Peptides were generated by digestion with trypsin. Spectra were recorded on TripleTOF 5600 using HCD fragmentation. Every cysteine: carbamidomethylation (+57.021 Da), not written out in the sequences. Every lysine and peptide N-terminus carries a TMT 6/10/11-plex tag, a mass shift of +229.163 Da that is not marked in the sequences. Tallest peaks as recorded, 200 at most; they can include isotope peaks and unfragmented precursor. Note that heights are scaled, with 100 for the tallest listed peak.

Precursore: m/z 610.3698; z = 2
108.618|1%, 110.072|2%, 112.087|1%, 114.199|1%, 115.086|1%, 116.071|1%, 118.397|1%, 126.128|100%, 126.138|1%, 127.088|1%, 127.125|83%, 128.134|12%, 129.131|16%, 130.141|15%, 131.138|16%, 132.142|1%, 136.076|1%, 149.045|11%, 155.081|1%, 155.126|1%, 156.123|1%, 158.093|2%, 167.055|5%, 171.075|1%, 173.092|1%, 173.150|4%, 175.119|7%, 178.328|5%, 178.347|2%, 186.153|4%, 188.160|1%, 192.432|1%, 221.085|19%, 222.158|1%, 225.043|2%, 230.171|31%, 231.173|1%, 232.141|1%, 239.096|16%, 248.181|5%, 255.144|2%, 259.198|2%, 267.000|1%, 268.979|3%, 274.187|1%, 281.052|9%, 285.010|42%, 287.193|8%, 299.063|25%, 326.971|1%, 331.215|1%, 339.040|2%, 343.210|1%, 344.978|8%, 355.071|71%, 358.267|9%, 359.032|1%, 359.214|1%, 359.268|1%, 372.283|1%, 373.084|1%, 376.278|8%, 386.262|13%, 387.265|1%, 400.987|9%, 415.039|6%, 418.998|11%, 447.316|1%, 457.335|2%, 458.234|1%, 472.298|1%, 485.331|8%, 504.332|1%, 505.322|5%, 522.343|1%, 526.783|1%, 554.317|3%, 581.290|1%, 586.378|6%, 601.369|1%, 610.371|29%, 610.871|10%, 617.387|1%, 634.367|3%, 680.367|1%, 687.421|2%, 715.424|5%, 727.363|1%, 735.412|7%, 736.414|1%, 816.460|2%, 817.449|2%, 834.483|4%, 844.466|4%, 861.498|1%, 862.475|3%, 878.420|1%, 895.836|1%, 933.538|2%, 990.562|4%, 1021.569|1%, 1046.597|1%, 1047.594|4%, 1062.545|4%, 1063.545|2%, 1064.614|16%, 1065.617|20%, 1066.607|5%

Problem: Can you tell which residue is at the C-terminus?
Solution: Lysine, written K.

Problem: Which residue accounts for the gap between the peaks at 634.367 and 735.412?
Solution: The gap amounts to 101.045; the matching residue is threonine (T) at residue mass 101.048.

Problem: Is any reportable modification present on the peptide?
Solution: No, none to report.

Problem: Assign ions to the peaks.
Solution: 376.278 = y1, 505.322 = y2, 634.367 = y3, 735.412 = y4, 834.483 = y5, 287.193 = b1, 386.262 = b2, 485.331 = b3, 586.378 = b4, 715.424 = b5, 844.466 = b6, 817.449 = y5-NH3, 259.198 = a1, 358.267 = a2, 457.335 = a3, 601.369 = prec-H2O++, 610.371 = prec++, 230.171 = cleaved tag, 126.128 = reporter ion, 127.125 = reporter ion, 128.134 = reporter ion, 129.131 = reporter ion, 130.141 = reporter ion, 131.138 = reporter ion, 132.142 = reporter ion isotope, 231.173 = cleaved tag isotope, 359.268 = a2 isotope, 387.265 = b2 isotope, 610.871 = prec++ isotope, 736.414 = y4 isotope

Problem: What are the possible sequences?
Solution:
1. GVVTEEK (confident)

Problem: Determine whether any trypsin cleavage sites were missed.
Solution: No site was missed.

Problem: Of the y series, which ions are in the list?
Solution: y1, y2, y3, y4 and y5.

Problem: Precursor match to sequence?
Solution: Referenced to the computed m/z of 610.3686, the error is +2.0 ppm.

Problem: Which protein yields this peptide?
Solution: Titin (TTN, Q8WZ42), residues 10305 to 10311.